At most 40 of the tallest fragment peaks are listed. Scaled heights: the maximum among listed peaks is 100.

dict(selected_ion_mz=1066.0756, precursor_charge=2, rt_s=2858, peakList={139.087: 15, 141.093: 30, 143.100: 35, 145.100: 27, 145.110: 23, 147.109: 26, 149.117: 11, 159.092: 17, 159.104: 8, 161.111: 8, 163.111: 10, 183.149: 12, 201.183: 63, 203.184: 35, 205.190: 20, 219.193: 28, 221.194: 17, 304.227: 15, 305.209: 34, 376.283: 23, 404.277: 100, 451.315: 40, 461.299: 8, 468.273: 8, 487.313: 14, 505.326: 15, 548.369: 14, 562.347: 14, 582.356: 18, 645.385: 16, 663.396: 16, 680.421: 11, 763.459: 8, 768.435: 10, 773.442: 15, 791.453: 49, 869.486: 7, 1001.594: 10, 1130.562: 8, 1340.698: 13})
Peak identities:
- y1, 451.32
- y2, 582.36
- y3, 768.44
- y4, 869.49
- y6, 1130.56
- y8, 1340.70
- b1, 404.28
- b2, 505.33
- b3, 562.35
- b4, 663.40
- b5, 791.45
- b7, 1001.59
- b2-18, 487.31
- b4-18, 645.39
- b5-18, 773.44
- a1, 376.28
- a5, 763.46
- imm W, 159.09
- cleaved tag, 305.21
Assignment: (itraq8)-VTGTQPITC(cam)TWMK(itraq8)
Assignment confidence: confident, 99%
Molecular formula: C80[13C]14H155N23[15N]2O26S2; Precursor error: -2.8 ppm; Share of listed intensity explained: 50%; Backbone bonds with an ion: 10 of 12; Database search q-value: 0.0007; Protein match: Myosin light chain kinase, smooth muscle (MYLK, Q15746); Protein's organism: Homo sapiens; Order not shown by the fragments: P6-I7, T8-C9

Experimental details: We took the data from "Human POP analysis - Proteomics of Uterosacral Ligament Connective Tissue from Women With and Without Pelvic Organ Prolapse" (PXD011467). The sample material stems from Homo sapiens. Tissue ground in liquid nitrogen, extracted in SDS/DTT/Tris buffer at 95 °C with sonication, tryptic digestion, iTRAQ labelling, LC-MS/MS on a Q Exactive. The sample: material: uterosacral ligament connective tissue. The digestion used trypsin. Instrument: Q Exactive.